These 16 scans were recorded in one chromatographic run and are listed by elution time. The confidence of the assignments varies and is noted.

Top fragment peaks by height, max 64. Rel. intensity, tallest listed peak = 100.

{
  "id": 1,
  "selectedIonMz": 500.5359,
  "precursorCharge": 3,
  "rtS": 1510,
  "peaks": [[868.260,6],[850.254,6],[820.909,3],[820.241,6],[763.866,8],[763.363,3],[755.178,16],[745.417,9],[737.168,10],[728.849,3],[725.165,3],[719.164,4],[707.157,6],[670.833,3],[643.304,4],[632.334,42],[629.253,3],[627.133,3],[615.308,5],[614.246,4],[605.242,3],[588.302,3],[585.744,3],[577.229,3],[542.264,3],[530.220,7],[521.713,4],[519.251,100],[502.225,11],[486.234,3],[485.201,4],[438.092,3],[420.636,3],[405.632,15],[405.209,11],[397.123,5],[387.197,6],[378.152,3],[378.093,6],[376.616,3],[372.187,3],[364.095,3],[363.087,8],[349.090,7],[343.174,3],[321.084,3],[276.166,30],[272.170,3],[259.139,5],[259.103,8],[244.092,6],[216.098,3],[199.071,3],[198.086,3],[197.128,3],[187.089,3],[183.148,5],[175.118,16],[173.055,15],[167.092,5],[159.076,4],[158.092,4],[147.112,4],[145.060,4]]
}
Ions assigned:
- 145.06: a2
- 158.09: y1-NH3
- 159.08: internal-AS
- 173.06: b2
- 175.12: y1
- 216.10: a3
- 244.09: b3
- 259.14: y2-NH3
- 276.17: y2
- 387.20: y3-H2O
- 405.21: y3
- 502.23: y4-NH3
- 519.25: y4
- 615.31: y5-NH3
- 632.33: y5
- 737.17: b7-H2O
- 745.42: y6
- 755.18: b7
- 850.25: b8-H2O
- 868.26: b8
Top hit: DGASQDQILNETR with an iron(III) ion in place of three protons (+52.911 Da); the site is not settled
P(correct): 90%

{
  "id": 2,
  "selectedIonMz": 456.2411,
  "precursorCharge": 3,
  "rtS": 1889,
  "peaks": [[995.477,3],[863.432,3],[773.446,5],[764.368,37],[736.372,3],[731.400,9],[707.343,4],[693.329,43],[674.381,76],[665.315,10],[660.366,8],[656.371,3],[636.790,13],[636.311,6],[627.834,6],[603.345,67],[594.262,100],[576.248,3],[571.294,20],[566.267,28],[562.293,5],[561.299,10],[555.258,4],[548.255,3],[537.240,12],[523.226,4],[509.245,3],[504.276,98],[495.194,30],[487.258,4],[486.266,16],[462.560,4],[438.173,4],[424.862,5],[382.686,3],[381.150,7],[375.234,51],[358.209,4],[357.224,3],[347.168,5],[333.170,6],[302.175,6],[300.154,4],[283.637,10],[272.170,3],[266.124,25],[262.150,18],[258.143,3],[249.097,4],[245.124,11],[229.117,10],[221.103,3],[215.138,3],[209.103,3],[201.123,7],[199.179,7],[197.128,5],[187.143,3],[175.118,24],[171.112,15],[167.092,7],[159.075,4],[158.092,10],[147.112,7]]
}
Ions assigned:
- 158.09: y1-NH3
- 171.11: internal-VA
- 175.12: y1
- 201.12: internal-LS
- 229.12: internal-VE
- 245.12: y2-NH3
- 262.15: y2
- 266.12: b2
- 300.15: internal-AVE
- 302.18: y5^2
- 347.17: b7^2
- 357.22: y3-H2O
- 358.21: y3-NH3
- 375.23: y3
- 381.15: b3
- 382.69: b8^2
- 438.17: b4
- 486.27: y4-H2O
- 495.19: b5
- 504.28: y4
- 566.27: a6
- 576.25: b6-H2O
- 594.26: b6
- 603.35: y5
- 656.37: y6-H2O
- 674.38: y6
- 693.33: b7
- 736.37: a8
- 764.37: b8
- 773.45: y7
- 863.43: b9
Top hit: AH(cam)DGGVVAVELSR
P(correct): 40%
Other candidates: (cam)-AHDGGVVAVELSR - 35%
These differ only in where the modification sits.

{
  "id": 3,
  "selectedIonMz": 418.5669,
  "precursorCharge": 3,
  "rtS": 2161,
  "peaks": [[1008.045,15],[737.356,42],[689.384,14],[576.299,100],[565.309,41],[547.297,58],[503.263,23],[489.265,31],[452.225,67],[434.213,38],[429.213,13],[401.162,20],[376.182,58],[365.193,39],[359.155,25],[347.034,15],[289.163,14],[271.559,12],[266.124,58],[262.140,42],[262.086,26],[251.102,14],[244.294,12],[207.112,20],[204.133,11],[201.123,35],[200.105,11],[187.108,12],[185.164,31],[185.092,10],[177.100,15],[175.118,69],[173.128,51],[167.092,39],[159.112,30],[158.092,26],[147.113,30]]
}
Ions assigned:
- 147.11: y1
- 159.11: internal-VS-CO
- 173.13: internal-SL-CO
- 187.11: internal-VS
- 201.12: internal-SL
- 262.14: y2
- 266.12: b2
- 359.16: y3-NH3
- 365.19: b3
- 376.18: y3
- 434.21: b4-H2O
- 452.23: b4
- 489.27: y4
- 547.30: b5-H2O
- 565.31: b5
- 576.30: y5
- 689.38: y6
Top hit: (cam)-AHVSLLSLNDK
P(correct): 65%
Other candidates: AH(cam)VSLLSLNDK - 10%
These differ only in where the modification sits.

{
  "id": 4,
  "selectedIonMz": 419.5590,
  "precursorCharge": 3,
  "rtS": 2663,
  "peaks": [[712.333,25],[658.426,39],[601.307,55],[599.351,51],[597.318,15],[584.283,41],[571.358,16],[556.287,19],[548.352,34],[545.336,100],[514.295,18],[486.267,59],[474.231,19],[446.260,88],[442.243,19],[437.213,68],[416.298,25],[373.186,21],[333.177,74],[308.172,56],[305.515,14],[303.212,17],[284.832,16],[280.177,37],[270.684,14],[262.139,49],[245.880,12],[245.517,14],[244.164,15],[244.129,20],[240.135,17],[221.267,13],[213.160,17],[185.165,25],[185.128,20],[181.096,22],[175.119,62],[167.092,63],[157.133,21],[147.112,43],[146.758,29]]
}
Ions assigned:
- 147.11: y1
- 157.13: internal-LA-CO
- 167.09: y3^2
- 185.13: internal-LA
- 185.17: internal-VL-CO
- 213.16: internal-VL
- 244.13: y2-H2O
- 262.14: y2
- 280.18: a2
- 308.17: b2
- 333.18: y3
- 437.21: b3
- 446.26: y4
- 545.34: y5
- 556.29: a4
- 584.28: b4
- 712.33: b5
Top hit: H(cam)IEFQVLADK
P(correct): 60%
Other candidates: (cam)-HIEFQVLADK - 15%
These differ only in where the modification sits.

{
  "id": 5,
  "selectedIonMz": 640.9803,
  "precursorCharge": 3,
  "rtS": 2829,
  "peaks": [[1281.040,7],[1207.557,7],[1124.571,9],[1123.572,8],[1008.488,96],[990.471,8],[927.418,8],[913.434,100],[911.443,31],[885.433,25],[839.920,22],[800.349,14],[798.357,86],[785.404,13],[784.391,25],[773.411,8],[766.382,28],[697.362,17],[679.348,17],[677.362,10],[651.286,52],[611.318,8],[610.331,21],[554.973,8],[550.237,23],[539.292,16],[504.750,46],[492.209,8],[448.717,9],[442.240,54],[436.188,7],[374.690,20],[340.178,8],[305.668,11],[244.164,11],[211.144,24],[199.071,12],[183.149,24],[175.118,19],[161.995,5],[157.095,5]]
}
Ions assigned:
- 175.12: y1
- 183.15: internal-PL-CO
- 211.14: internal-PL
- 305.67: b5^2
- 340.18: b6-H2O^2
- 442.24: b3
- 504.75: y8^2
- 539.29: b4
- 550.24: y4
- 610.33: b5
- 651.29: y5
- 679.35: b6-H2O
- 697.36: b6
- 766.38: b7-H2O
- 784.39: b7
- 798.36: y6
- 911.44: y7
- 913.43: b8
- 990.47: y8-H2O
- 1008.49: y8
- 1123.57: b10
- 1124.57: b10 M+1
Top hit: (cam)-RLDPASSEPLFTNC(cam)TR
P(correct): 70%

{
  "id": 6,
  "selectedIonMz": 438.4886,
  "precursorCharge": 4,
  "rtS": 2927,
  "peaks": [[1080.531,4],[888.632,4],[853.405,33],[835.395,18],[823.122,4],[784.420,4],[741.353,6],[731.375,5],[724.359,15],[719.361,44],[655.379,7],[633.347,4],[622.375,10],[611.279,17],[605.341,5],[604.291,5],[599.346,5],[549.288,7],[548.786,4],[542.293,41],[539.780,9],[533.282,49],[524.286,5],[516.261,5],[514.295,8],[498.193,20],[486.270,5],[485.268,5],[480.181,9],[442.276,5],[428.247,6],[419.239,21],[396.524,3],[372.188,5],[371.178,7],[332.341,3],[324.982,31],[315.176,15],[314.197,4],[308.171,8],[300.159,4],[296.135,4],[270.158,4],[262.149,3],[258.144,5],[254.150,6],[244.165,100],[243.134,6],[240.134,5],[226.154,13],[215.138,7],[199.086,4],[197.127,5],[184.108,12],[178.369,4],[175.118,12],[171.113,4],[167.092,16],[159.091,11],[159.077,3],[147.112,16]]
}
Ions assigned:
- 147.11: y1
- 226.15: y2-H2O
- 240.13: b2-H2O
- 244.17: y2
- 258.14: b2
- 371.18: y6^2
- 428.25: b4
- 485.27: b5
- 498.19: internal-HTSD(cam)
- 514.30: a6
- 524.29: b6-H2O
- 539.78: y9-H2O^2
- 542.29: b6
- 548.79: y9^2
- 604.29: y5
- 655.38: b7
- 741.35: y6
- 784.42: b8
Top hit: KEGLGGLELLHTSD(cam)PK
P(correct): 55%
Other candidates: KEGLGGLELLH(cam)TSDPK - 15%
These differ only in where the modification sits.

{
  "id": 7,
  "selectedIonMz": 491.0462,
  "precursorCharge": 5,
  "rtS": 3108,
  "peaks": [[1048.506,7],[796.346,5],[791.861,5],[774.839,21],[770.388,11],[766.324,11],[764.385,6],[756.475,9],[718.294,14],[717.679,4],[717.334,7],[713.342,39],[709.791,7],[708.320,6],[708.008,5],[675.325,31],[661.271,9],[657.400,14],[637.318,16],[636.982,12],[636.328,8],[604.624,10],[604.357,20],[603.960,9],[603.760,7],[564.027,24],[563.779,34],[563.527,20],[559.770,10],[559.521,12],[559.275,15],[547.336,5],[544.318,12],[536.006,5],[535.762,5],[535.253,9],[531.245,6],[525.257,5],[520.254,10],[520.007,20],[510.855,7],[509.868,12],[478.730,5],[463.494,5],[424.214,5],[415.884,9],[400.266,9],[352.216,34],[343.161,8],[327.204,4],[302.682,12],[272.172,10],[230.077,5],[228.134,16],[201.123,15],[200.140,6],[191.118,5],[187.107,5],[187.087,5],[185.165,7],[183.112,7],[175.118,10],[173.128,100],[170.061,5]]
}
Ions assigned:
- 173.13: a2
- 175.12: y1
- 183.11: b2-H2O
- 200.14: internal-LN-CO
- 201.12: b2
- 228.13: internal-LN
- 230.08: internal-ND
- 272.17: y2
- 302.68: y5^2
- 343.16: internal-LND
- 352.22: y6^2
- 400.27: y3
- 547.34: y4
- 603.96: y15^3
- 604.36: y5
- 636.98: y16^3
- 637.32: y16^3 M+1
- 675.33: y17^3
- 713.34: y18^3
- 791.86: y13^2
- 1048.51: y9
Top hit: SILNDVARPH(cam)NEDDDVGFKPR
P(correct): 50%
Other candidates: SILNDVARPHNE(cam)DDDVGFKPR - 15%
These differ only in where the modification sits.

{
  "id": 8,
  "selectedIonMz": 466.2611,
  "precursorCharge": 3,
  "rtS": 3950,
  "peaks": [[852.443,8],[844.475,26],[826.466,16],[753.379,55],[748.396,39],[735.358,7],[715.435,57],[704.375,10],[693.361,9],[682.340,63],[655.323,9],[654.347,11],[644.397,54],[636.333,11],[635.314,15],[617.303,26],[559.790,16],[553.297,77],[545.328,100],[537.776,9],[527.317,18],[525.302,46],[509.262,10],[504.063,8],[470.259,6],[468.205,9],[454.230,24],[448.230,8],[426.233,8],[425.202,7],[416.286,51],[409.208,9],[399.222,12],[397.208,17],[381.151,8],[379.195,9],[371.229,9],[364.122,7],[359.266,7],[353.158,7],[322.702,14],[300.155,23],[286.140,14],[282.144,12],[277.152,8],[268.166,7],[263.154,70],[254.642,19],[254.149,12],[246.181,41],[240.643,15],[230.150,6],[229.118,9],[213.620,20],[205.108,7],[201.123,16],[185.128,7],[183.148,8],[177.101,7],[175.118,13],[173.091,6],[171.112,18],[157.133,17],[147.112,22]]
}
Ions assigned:
- 147.11: y1
- 171.11: internal-AV
- 201.12: internal-VE-CO
- 229.12: internal-VE
- 230.15: a2
- 246.18: y2
- 277.15: b5^2
- 282.14: internal-VEA-H2O
- 286.14: internal-VEG
- 300.16: internal-VEA
- 322.70: y6^2
- 359.27: y3
- 399.22: internal-VVEA
- 416.29: y4
- 425.20: internal-ED(-h2o)VV
- 426.23: a4
- 454.23: b4
- 525.30: a5
- 527.32: y5-H2O
- 545.33: y5
- 553.30: b5
- 644.40: y6
- 654.35: a6
- 682.34: b6
- 715.44: y7
- 753.38: b7
- 826.47: y8-H2O
- 844.48: y8
- 852.44: b8
Top hit: KED(-h2o)VVEAVEGIVK
P(correct): 55%
Other candidates: KE(-h2o)DVVEAVEGIVK - 30%
These differ only in where the modification sits.

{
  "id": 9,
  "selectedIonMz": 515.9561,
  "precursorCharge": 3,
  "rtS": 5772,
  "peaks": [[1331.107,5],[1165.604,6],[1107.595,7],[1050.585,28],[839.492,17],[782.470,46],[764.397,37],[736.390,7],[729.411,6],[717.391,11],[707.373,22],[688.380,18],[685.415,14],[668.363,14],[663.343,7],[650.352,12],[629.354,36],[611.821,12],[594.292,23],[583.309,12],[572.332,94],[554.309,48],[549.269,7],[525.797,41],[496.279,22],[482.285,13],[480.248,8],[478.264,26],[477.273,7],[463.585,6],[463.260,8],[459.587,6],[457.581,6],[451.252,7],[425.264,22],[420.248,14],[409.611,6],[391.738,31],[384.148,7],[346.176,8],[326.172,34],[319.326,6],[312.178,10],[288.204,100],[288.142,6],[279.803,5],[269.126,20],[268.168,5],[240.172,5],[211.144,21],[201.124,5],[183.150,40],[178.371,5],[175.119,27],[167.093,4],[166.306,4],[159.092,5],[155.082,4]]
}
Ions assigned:
- 155.08: internal-PG
- 175.12: y1
- 183.15: internal-PL-CO
- 211.14: internal-PL
- 240.17: a2
- 268.17: b2
- 269.13: internal-PGN
- 312.18: y2
- 326.17: internal-PLD
- 391.74: y6^2
- 425.26: y3
- 477.27: y8^2
- 478.26: b4-H2O
- 480.25: internal-PLDPG
- 496.28: b4
- 525.80: y9^2
- 572.33: y4
- 583.31: y10^2
- 594.29: internal-PLDPGN
- 650.35: b6
- 685.42: y5
- 688.38: y12^2
- 764.40: b7
- 782.47: y6
- 1050.59: y9
- 1165.60: y10
Top hit: (cam)-LPLDPGNPLFLHR
P(correct): 60%
Other candidates: LPLD(cam)PGNPLFLHR - 10%
These differ only in where the modification sits.

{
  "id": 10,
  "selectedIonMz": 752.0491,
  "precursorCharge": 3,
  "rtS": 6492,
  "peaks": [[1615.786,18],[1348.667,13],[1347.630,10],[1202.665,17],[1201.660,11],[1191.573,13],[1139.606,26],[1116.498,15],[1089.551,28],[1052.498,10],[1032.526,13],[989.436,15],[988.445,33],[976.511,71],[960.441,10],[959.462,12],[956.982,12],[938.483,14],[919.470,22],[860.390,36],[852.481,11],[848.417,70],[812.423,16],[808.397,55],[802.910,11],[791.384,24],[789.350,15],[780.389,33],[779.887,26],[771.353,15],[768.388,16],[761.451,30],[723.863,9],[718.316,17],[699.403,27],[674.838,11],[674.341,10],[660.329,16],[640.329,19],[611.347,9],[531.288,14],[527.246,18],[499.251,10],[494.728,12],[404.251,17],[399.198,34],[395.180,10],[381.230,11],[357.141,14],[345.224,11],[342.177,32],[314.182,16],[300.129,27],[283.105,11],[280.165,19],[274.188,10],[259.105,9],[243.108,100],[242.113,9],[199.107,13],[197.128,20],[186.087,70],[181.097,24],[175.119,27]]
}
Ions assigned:
- 175.12: y1
- 186.09: b2
- 242.11: internal-PGS
- 243.11: b3
- 274.19: y2
- 314.18: a4
- 342.18: b4
- 345.22: y3
- 357.14: internal-PGSD
- 527.25: internal-PGSDGL
- 531.29: y4
- 660.33: y5
- 808.40: y15^2
- 848.42: y7
- 956.98: y18^2
- 1052.50: b12
- 1089.55: y9
- 1615.79: y15
Top hit: NAGVPTVPGSDGLLQSTEE(cam)AVR
P(correct): 85%
Mass error: +0.8 ppm
Intensity explained: 38%
Bond coverage: 12 of 21

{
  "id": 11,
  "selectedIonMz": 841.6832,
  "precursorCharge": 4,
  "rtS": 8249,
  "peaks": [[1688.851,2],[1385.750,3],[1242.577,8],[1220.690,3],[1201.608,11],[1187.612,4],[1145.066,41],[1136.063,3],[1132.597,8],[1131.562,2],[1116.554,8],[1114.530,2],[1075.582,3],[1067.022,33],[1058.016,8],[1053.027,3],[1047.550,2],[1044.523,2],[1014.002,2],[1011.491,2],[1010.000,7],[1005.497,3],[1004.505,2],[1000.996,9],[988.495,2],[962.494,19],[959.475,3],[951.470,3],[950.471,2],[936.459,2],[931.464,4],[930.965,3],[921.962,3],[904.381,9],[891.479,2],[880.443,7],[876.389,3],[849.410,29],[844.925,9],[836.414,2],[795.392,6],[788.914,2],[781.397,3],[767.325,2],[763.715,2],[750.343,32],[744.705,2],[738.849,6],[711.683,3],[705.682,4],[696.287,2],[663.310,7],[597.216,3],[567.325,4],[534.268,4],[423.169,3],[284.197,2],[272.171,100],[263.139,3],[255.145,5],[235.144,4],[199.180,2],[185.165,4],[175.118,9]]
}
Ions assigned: -
Top hit: unidentified

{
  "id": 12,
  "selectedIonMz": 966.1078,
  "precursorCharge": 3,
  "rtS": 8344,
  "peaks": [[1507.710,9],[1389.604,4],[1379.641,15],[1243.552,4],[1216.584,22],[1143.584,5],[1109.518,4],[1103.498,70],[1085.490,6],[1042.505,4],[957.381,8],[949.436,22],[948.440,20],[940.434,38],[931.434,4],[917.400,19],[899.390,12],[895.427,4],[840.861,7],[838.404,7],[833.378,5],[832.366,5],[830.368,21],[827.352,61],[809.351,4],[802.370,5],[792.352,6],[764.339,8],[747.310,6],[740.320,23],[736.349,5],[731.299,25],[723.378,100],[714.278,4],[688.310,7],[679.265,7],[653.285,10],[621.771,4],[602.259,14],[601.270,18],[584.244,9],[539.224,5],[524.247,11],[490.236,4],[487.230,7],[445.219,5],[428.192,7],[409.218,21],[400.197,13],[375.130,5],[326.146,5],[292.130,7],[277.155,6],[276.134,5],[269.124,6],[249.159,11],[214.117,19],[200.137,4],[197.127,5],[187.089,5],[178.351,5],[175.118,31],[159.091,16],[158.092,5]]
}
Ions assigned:
- 158.09: y1-NH3
- 159.09: immonium W
- 175.12: y1
- 214.12: b2
- 249.16: internal-YI-CO
- 269.12: internal-PGN
- 276.13: internal-FQ
- 277.16: internal-YI
- 292.13: internal-QY
- 326.15: internal-PGNG
- 400.20: b3
- 409.22: y3
- 487.23: b4
- 524.25: y4
- 584.24: b5-H2O
- 601.27: internal-PGNGFQ
- 602.26: b5
- 653.29: y5
- 731.30: b6
- 740.32: y6
- 802.37: a7
- 827.35: y7
- 830.37: b7
- 899.39: b8-H2O
- 917.40: b8
- 940.43: y8
- 1085.49: y9-H2O
- 1103.50: y9
- 1216.58: y10
- 1379.64: y11
- 1389.60: b13
- 1507.71: y12
Top hit: (cam)-VGWSDEVSPGNGFQYIYLSSEDYAR
P(correct): 75%

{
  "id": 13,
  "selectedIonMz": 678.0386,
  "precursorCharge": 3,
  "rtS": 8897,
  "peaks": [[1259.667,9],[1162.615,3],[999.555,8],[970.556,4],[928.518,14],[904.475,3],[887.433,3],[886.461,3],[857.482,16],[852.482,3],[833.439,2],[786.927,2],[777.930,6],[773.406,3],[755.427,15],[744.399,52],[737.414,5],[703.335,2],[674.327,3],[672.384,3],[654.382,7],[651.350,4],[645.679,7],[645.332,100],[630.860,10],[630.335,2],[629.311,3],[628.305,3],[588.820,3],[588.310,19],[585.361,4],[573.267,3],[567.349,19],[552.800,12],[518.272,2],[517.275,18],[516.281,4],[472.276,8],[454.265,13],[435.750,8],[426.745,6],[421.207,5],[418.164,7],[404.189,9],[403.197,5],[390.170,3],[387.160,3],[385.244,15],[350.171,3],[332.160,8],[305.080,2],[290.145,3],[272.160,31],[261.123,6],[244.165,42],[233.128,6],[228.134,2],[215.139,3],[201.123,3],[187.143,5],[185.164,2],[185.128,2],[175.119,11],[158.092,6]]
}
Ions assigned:
- 158.09: y1-NH3
- 175.12: y1
- 185.13: internal-AL
- 201.12: internal-LS
- 228.13: internal-LN
- 233.13: internal-PY-CO
- 244.17: a2
- 261.12: internal-PY
- 272.16: b2
- 290.15: y2
- 332.16: internal-PYA
- 385.24: b3
- 387.16: y3-NH3
- 403.20: internal-PYAA
- 404.19: y3
- 454.27: b4-H2O
- 472.28: b4
- 516.28: internal-PYAAL
- 517.28: y4
- 567.35: b5-H2O
- 585.36: b5
- 588.31: y5
- 628.31: y6-NH3
- 630.34: y12^2
- 645.33: y6
- 654.38: b6-H2O
- 672.38: b6
- 744.40: y7
- 755.43: b7-H2O
- 852.48: b8-H2O
- 857.48: y8
- 928.52: y9
- 999.56: y10
- 1162.62: y11
- 1259.67: y12
Top hit: (cam)-TILSISTPYAALVGALNDR
P(correct): 65%

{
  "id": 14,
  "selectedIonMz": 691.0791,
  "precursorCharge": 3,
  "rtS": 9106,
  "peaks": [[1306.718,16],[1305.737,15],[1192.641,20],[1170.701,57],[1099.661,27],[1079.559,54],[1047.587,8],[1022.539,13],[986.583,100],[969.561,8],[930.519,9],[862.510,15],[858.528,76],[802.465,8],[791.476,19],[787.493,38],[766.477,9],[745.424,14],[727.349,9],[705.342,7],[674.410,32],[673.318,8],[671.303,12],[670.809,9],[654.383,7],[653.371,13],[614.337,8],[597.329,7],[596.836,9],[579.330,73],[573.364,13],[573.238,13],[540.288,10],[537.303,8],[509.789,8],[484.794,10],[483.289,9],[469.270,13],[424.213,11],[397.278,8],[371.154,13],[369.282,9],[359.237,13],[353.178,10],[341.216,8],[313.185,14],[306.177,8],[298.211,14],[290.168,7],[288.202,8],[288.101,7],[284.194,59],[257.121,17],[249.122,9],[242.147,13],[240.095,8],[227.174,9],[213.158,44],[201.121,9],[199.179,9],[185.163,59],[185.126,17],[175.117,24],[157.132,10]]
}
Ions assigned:
- 175.12: y1
- 185.16: a2
- 213.16: b2
- 284.19: internal-LIG
- 288.20: y2
- 290.17: y4^2
- 298.21: internal-IAI
- 313.19: internal-QIA
- 341.22: b3
- 397.28: internal-ILIG
- 469.27: b4
- 540.29: y9^2
- 579.33: y4
- 596.84: y10^2
- 653.37: y11^2
- 745.42: y13^2
- 766.48: b7
- 791.48: y6
- 862.51: y7
- 1022.54: y8
- 1079.56: y9
- 1192.64: y10
- 1305.74: y11
Top hit: IVQQIAILIGC(cam)AVLPH(cam)LR
P(correct): 75%

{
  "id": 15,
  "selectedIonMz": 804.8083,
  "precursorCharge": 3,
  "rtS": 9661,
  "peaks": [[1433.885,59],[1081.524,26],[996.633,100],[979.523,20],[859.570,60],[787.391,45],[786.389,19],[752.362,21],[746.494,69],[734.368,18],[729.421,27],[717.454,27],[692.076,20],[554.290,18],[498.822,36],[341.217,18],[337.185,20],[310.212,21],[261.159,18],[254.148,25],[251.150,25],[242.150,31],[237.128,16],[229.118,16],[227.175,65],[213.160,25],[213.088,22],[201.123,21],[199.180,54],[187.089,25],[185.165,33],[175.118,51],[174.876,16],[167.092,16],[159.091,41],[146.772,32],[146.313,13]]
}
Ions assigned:
- 175.12: y1
- 185.17: internal-LV-CO
- 199.18: a2
- 201.12: internal-SI
- 213.16: internal-LV
- 227.18: b2
- 229.12: internal-VE
- 251.15: internal-IH
- 261.16: internal-IF
- 341.22: internal-NLI
- 498.82: y8^2
- 717.45: y12^2
- 746.49: y6
- 859.57: y7
- 996.63: y8
- 1433.89: y12
Top hit: ILVEEGHSIPNLIHIFLLVVR via the M+1 peak
P(correct): 90%
Intensity explained: 58%
Bond coverage: 6 of 20

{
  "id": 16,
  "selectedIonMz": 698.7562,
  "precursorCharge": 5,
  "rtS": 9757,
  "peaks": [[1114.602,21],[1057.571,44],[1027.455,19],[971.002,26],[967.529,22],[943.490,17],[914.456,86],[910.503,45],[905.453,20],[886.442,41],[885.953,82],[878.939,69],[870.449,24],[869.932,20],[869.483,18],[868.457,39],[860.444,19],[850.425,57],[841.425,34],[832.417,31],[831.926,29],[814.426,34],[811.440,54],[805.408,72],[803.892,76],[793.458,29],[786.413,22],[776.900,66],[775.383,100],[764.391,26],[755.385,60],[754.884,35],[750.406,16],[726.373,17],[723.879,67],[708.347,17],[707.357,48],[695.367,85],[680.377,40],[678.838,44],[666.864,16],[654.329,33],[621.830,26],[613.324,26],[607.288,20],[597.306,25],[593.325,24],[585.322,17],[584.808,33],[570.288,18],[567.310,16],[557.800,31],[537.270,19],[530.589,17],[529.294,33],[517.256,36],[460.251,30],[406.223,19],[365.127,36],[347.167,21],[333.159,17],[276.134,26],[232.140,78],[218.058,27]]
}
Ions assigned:
- 218.06: internal-C(cam)G
- 232.14: y2
- 276.13: internal-FQ
- 347.17: y3
- 365.13: internal-C(cam)GF
- 406.22: y7^2
- 460.25: y4
- 517.26: y13^3
- 529.29: y9^2
- 584.81: y10-NH3^2
- 593.33: y10^2
- 597.31: y5
- 607.29: b10^2
- 666.86: y11^2
- 695.37: y12^2
- 707.36: b12^2
- 754.88: b13-H2O^2
- 755.39: b13-NH3^2
- 775.38: y13^2
- 805.41: b14-H2O^2
- 811.44: y7
- 814.43: b14^2
- 831.93: y14^2
- 869.93: b15-H2O^2
- 878.94: b15^2
- 905.45: b16-H2O^2
- 910.50: y8
- 914.46: b16^2
- 971.00: b17^2
- 1057.57: y9
Top hit: KGEDLFVEH(cam)TLSLTEALC(cam)GFQFVLTHLDGR
P(correct): 30%
Other candidates: (cam)-KGEDLFVEHTLSLTEALC(cam)GFQFVLTHLDGR - 15%; KGEDLFVE(cam)HTLSLTEALC(cam)GFQFVLTHLDGR - 10%; KGE(cam)DLFVEHTLSLTEALC(cam)GFQFVLTHLDGR - 5%
These differ only in where the modification sits.

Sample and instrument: The sample originates from Arabidopsis thaliana. Purified TPLATE complex crosslinked with DSSO in solution, reduced, alkylated, Trypsin/LysC digested; nanoLC on 50 cm μPAC C18 column, Orbitrap Fusion Lumos data-dependent acquisition with stepped HCD. Digestion enzyme: trypsin.